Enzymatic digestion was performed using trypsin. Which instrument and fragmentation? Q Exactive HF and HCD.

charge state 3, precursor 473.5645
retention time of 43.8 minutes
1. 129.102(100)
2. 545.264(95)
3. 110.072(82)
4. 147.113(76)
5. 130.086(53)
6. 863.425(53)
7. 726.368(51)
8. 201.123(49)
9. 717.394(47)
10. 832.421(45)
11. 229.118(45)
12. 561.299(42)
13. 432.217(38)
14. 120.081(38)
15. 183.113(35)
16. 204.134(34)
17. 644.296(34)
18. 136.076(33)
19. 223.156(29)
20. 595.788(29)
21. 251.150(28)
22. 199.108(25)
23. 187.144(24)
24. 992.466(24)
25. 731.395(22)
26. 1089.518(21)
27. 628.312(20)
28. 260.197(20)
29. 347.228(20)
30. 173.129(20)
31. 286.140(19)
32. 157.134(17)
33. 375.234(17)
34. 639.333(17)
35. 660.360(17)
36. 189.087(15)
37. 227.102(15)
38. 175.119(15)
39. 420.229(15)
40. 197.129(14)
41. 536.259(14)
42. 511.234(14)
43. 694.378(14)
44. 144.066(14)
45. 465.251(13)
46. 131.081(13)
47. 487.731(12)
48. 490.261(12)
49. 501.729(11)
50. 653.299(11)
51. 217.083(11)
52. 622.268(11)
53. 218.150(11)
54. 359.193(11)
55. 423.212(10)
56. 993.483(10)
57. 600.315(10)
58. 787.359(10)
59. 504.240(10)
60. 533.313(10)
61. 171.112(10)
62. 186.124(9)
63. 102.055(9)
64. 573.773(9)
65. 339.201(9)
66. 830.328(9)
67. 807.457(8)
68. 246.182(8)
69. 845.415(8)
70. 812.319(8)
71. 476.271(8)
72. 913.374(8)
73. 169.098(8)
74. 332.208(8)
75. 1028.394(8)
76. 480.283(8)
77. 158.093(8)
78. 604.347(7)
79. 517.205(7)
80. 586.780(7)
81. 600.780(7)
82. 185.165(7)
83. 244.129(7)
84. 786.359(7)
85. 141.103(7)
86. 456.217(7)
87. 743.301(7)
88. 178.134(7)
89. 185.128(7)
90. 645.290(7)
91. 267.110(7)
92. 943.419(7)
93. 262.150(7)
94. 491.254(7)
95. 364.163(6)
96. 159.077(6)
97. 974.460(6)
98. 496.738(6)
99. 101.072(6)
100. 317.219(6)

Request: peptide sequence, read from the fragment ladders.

In neutral form, the 3+ precursor at m/z 473.5645 has a mass of 1417.672 Da.

Starting from water plus a proton (19.018), the y series reads from the C-terminus:
y1 147.113: +128.095 = K
y2 260.197: +113.084 = L/I
y3 347.228: +87.031 = S
y4 476.271: +129.043 = E
y5 639.333: +163.062 = Y
y6 726.368: +87.035 = S
y7 863.425: +137.057 = H
y8 992.466: +129.041 = E
y9 1089.518: +97.052 = P
Difference between MH+ and the last y ion: 329.16 = a gap, not read here

b-ion series, N-terminus onward, starting at 1.007 (a proton):
b2 229.118: +228.111 = a gap, perhaps D + L/I, or E + V, or M + P
b? 943.419: +714.301 = a gap, not read here

Between the cleavages of b 229.118 and y 1089.518, by the precursor mass: 101.05 = T

Reading, N- to C-terminus: [gap 228.111]TPEHSYESLK (unresolved stretches are given as masses). I and L are not distinguished.

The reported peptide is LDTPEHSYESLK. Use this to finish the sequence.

228.111 = LD (calculated 228.111)
Calculated mass 1417.673 Da; observed 1417.672 Da.

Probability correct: 0.99
Annotated peaks: imm. E 102.055, imm. H 110.072, y1-H2O 129.102, y1-NH3 130.086, imm. Y 136.076, y1 147.113, int TP-CO 171.112, int DT-CO 189.087, int TP 199.108, a2 201.123, int DT 217.083, int PE 227.102, b2 229.118, y2 260.197, int EH 267.110, y3 347.228, int PEH 364.163, y7-H2O++ 423.212, y7++ 432.217, y4 476.271, y8-H2O++ 487.731, y8++ 496.738, int EHSY 517.205, y9-H2O++ 536.259, y9++ 545.264, y10-H2O++ 586.780, y10++ 595.788, y5 639.333, y11-H2O++ 644.296, y11++ 653.299, y6 726.368, int PEHSYE 743.301, y7-H2O 845.415, y7 863.425, b8 943.419, y8-H2O 974.460, y8 992.466, y9 1089.518
Likely co-fragmented peptide: IDGVADISR [z=2] - y1 175.119, y2 262.150, b3 286.140, y3 375.234, y4 490.261, y5 561.299, y8 832.421